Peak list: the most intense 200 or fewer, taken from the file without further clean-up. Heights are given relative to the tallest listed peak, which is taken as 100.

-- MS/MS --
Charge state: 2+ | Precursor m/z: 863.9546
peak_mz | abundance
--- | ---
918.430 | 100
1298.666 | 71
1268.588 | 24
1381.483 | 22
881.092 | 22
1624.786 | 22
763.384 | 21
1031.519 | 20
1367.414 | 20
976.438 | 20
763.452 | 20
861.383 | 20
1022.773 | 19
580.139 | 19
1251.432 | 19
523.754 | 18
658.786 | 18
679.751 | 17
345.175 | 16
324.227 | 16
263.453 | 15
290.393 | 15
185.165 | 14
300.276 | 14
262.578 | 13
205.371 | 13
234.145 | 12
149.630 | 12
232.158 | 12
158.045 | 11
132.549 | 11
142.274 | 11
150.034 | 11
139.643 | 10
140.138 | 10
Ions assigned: a2 (185.165), int LLP (324.227), y8 (918.430), y9 (1031.519), y12 (1298.666)
Possible identities:
1. VIDTPGLLPSWSDQAK (confidence 60%)
Measured neutral mass: 1725.895 Da

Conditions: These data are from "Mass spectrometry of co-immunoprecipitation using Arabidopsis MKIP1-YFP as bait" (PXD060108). The sample material stems from Arabidopsis thaliana. Conditions of this sample: strain: Col-0; extract: anti-YFP co-immunoprecipitate. The digestion used trypsin. The mass spectrometer was Q Exactive. Peaks come from MaxQuant's processed lists, in which most multiply charged fragments are given as 1+.